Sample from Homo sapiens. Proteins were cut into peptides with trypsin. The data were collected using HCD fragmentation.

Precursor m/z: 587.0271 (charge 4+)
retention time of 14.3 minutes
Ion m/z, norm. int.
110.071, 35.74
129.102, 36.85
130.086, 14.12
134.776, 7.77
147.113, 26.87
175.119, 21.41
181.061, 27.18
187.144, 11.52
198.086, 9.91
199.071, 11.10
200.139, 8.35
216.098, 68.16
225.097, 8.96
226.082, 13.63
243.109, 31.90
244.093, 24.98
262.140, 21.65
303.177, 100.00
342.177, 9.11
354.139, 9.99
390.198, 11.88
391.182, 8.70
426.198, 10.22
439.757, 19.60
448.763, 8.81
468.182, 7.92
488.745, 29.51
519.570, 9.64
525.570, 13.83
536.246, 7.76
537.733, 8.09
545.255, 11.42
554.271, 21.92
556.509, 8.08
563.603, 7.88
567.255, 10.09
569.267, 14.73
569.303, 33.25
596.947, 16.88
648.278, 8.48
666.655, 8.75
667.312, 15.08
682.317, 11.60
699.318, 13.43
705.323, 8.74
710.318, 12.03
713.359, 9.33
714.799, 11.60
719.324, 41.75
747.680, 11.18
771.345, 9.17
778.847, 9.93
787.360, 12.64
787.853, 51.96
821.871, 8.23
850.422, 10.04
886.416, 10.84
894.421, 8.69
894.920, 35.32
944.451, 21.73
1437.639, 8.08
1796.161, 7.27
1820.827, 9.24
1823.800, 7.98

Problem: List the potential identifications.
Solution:
* SQNQVTIHSQDQEHGHKEN[Deamidated]K (prob. 99%)

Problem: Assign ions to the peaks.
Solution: 216.098 = b2; 787.853 = y13++; 719.324 = y12++; 129.102 = y1-H2O; 110.071 = immonium H; 894.920 = y15++; 243.109 = QN internal; 147.113 = y1; 244.093 = QD internal; 944.451 = y16++; 262.140 = y2; 596.947 = y15+++; 130.086 = y1-NH3; 525.570 = y13+++; 710.318 = y12-H2O++; 545.255 = y9-H2O++; 199.071 = b2-NH3; 850.422 = y7; 778.847 = y13-H2O++; 198.086 = b2-H2O; 713.359 = y6; 342.177 = NQV internal; 225.097 = HS internal; 391.182 = y3; 1437.639 = y12; 468.182 = HSQD internal

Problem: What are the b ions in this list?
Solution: b2.